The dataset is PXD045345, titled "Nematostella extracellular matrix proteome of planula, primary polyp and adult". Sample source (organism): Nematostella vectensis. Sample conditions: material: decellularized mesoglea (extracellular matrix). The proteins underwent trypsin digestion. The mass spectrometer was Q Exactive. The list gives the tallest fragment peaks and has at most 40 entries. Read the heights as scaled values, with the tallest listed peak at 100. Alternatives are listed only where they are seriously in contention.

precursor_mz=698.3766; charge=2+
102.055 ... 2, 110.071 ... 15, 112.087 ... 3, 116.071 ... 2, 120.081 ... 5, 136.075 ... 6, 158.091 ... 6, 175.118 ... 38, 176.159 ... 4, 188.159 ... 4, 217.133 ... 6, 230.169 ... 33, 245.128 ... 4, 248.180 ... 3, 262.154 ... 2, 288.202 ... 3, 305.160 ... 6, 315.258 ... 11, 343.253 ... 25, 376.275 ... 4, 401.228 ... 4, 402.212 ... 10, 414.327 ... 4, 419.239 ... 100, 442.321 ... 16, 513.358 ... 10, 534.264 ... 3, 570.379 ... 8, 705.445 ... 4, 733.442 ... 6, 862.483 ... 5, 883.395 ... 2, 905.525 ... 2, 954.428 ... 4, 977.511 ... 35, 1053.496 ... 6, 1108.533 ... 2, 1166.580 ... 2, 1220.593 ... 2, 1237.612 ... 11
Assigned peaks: 419.239 = y3, 175.118 = y1, 977.511 = b7, 230.169 = whole tag, 343.253 = b1, 442.321 = b2, 315.258 = a1, 402.212 = y3-17, 513.358 = b3, 570.379 = b4, 1053.496 = y9, 158.091 = y1-17, 136.075 = immonium Y, 733.442 = b5, 305.160 = y2-17, 217.133 = PF-28 internal, 120.081 = immonium F, 862.483 = b6, 245.128 = PF internal, 954.428 = y8, 401.228 = y3-18, 705.445 = a5, 414.327 = a2, 112.087 = immonium R-17, 534.264 = y4, 102.055 = immonium E, 883.395 = y7
Rank 1: [TMT6plex]-LVAGYEDPFR, 99%
Monoisotopic mass: 1394.7397 Da
Precursor error: -0.8 ppm
Bonds covered: 8 of 9
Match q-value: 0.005
Order not fixed by the main ion series: P8-F9